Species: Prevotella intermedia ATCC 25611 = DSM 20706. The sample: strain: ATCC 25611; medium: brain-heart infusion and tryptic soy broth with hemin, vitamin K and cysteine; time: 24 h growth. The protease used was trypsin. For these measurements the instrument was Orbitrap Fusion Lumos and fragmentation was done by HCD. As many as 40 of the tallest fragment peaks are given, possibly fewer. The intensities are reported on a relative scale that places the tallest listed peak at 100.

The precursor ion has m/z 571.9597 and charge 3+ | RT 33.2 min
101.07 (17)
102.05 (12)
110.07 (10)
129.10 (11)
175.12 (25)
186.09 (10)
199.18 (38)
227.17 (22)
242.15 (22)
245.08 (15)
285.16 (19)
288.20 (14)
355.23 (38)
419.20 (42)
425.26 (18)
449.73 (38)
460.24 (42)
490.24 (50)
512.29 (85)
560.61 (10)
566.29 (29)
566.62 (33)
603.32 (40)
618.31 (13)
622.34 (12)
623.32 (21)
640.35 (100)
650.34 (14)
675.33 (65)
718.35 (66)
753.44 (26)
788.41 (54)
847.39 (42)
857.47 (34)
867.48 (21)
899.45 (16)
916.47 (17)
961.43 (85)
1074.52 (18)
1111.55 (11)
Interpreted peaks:
* 175.12 = y1 +R
* 288.20 = y2 +L
* 425.26 = y3 +H
* 512.29 = y4 +S
* 640.35 = y5 +Q
* 753.44 = y6 +L
* 867.48 = y7 +N
* 1111.55 = y9 +DE
* 419.20 = b3 +RFN[+0.9840]
* 490.24 = b4 +A
* 603.32 = b5 +I
* 718.35 = b6 +D
* 847.39 = b7 +E
* 961.43 = b8 +N
* 1074.52 = b9 +L
* 622.34 = y5-H2O
* 623.32 = y5-NH3
* 566.29 = precursor-NH3^3
* 242.15 = internal LQ
* 245.08 = internal DE
* 101.07 = Q immonium
* 102.05 = E immonium
* 110.07 = H immonium
* 566.62 = precursor-NH3^3 isotope
Peptide call: RFN[+0.9840]AIDENLQSHLR
Reliability: 98%
Chemical formula: C73H116N24O24
Monoisotopic mass: 1712.8594 Da
Explained intensity: 65%
Bond coverage: 11 of 13
Order not shown by the fragments: R1-N3